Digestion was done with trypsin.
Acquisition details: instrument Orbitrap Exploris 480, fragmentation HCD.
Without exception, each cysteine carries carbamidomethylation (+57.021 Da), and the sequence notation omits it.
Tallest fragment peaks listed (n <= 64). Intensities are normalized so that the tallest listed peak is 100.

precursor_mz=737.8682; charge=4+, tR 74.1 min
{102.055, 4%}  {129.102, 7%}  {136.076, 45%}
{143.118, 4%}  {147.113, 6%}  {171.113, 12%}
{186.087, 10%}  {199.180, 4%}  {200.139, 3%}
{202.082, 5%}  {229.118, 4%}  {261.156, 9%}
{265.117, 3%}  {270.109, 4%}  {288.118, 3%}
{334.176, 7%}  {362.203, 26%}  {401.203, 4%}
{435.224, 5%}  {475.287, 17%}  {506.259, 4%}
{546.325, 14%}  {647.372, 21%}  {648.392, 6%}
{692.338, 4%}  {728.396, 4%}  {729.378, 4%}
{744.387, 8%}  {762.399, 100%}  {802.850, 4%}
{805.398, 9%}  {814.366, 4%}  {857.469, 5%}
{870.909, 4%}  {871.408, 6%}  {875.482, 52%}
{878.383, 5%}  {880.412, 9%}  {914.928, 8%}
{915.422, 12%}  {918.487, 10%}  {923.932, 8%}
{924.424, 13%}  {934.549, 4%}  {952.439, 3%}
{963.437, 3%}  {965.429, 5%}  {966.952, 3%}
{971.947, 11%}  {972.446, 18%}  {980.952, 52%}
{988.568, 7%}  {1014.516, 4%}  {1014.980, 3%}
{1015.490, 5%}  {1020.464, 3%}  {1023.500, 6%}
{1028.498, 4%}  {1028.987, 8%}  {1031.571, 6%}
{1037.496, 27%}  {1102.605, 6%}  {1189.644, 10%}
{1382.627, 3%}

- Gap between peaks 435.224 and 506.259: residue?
  It works out to 71.035, which fits alanine (A) (residue mass 71.037).

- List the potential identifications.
  LGYTASVNAHKGDTNTESNLIDTAITNK
ID confidence: almost certain, 99%

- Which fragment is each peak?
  {"imm E": 102.06, "y(1)-H2O": 129.10, "imm Y": 136.08, "a(2)": 143.12, "y(1)": 147.11, "b(2)": 171.11, "int NA": 186.09, "int SN": 202.08, "int ID": 229.12, "y(2)": 261.16, "int YT": 265.12, "int DTA-H2O": 270.11, "int DTA": 288.12, "b(3)": 334.18, "y(3)": 362.20, "int IDTA": 401.20, "b(4)": 435.22, "y(4)": 475.29, "b(5)": 506.26, "y(5)": 546.33, "y(6)": 647.37, "y(7)-H2O": 744.39, "y(7)": 762.40, "y(8)-H2O": 857.47, "b(17)-H2O++": 871.41, "y(8)": 875.48, "b(17)++": 880.41, "b(18)-H2O++": 914.93, "b(18)-NH3++": 915.42, "b(18)++": 923.93, "b(19)-H2O++": 971.95, "b(19)-NH3++": 972.45, "b(19)++": 980.95, "y(9)": 988.57, "b(20)-H2O++": 1028.50, "b(20)-NH3++": 1028.99, "b(20)++": 1037.50, "y(10)": 1102.61, "y(11)": 1189.64}

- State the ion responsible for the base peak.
  The ion y(7) gives the peak at m/z 762.399; it corresponds to the last 7 residues (DTAITNK), charge 1+.

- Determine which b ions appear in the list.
  b2, b3, b4, b5, b17, b18, b19 and b20.